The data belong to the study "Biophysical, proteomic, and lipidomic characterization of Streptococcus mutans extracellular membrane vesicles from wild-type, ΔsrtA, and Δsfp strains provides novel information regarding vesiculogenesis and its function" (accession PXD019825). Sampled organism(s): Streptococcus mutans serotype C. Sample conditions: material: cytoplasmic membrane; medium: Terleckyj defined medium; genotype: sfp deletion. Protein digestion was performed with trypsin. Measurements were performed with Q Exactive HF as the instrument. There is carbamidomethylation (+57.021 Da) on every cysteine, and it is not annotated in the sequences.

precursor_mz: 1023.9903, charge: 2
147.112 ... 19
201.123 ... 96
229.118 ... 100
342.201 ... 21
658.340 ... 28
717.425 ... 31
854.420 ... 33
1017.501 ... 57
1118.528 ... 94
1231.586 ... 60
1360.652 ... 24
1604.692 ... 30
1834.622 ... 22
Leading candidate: DILTDEEITYTSNELYK (very likely, 90%)
Mods: none
Backbone bonds with an ion: 7 of 16
Organism: Streptococcus mutans
Observed mass: 2045.966 Da
Fragment matches:
147.112 ... 19 y1+
201.123 ... 96 a2+
229.118 ... 100 b2+
342.201 ... 21 b3+
658.340 ... 28 ?
717.425 ... 31 ?
854.420 ... 33 y7+
1017.501 ... 57 y8+
1118.528 ... 94 y9+
1231.586 ... 60 ?
1360.652 ... 24 y11+
1604.692 ... 30 ?
1834.622 ... 22 ?